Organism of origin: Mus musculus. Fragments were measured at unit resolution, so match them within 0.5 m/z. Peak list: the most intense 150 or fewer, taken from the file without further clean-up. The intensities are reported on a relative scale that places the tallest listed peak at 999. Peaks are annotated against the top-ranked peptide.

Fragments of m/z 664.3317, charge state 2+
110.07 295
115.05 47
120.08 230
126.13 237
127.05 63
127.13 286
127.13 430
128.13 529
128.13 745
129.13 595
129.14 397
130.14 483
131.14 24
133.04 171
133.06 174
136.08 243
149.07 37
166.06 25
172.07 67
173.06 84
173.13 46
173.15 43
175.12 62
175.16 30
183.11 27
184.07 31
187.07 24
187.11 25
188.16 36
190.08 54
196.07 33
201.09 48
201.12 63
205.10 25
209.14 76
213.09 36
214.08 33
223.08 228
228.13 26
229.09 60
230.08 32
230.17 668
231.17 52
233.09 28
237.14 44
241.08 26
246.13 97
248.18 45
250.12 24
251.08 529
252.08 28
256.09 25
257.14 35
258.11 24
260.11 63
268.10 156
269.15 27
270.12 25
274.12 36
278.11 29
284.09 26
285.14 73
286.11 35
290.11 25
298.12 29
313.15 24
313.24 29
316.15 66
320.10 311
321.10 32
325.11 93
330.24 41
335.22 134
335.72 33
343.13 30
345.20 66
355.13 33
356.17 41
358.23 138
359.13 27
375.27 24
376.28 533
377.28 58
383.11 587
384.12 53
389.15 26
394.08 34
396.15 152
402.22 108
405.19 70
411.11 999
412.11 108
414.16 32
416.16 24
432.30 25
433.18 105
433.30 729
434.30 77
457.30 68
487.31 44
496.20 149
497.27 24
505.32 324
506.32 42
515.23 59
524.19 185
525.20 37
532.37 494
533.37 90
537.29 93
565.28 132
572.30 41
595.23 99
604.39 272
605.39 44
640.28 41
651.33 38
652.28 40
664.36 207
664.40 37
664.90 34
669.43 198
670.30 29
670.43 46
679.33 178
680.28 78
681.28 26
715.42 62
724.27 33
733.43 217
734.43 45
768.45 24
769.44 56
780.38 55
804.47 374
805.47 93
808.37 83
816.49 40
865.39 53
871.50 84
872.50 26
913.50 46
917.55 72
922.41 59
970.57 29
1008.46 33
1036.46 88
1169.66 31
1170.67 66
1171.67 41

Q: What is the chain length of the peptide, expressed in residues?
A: Residue count: 9.

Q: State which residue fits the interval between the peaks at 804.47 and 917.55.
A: For a gap of 113.08, the match is leucine or isoleucine (L/I), with residue mass 113.08.

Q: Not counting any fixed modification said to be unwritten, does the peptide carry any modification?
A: Yes. Modification entry: a TMT 6/10/11-plex tag on the N-terminus, phosphorylation on T1 and carbamidomethylation on C6.

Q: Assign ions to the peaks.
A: 175.12 -> y1 | 345.20 -> y3 | 505.32 -> y4 | 604.39 -> y5 | 733.43 -> y6 | 804.47 -> y7 | 917.55 -> y8 | 411.11 -> b1 | 524.19 -> b2 | 595.23 -> b3 | 715.42 -> y6-H2O | 358.23 -> y6-H2O^2+ | 383.11 -> a1 | 496.20 -> a2 | 412.11 -> b1 M+1 | 525.20 -> b2 M+1 | 605.39 -> y5 M+1 | 734.43 -> y6 M+1

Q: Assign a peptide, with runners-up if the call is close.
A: (tmt)-T(ph)LAEVC(cam)LGR
Probability correct: 0.90

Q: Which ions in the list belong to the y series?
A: y1, y3, y4, y5, y6, y7 and y8.

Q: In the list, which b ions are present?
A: b1, b2 and b3.

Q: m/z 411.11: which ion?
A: The signal at m/z 411.11 is annotated b1: the first residue (T), charge 1+.